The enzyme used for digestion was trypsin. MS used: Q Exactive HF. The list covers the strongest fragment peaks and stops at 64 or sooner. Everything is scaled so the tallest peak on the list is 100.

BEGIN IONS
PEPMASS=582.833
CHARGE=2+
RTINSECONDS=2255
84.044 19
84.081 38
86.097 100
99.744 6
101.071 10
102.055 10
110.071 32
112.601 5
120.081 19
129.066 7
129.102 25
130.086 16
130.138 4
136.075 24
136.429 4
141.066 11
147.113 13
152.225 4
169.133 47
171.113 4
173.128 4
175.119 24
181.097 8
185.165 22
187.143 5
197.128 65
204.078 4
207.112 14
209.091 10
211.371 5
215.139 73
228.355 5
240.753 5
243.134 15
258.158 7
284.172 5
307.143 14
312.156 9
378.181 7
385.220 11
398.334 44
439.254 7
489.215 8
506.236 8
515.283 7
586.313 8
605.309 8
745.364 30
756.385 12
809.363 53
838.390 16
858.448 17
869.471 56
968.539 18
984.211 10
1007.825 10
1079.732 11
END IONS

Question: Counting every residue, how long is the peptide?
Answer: 10 amino acid residues.

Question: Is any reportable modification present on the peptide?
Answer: No, none to report.

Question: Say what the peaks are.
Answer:
147.113,y1
284.172,y2
385.220,y3
756.385,y6
869.471,y7
968.539,y8
197.128,b2
129.102,y1-H2O
130.086,y1-NH3
169.133,a2
439.254,internal PVIE
84.044,imm. E-H2O
84.081,imm. K-NH3
86.097,imm. L/I
102.055,imm. E
110.071,imm. H

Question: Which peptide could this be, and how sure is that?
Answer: VPVIEIETHK (99%)
Looks chimeric with: ELLGM[+15.9949]VQAC[+57.0215]K, 2+, precursor 582.79. Ions: b2 243.134, y2 307.143, y3 378.181, y4 506.236, y5 605.309, y7 809.363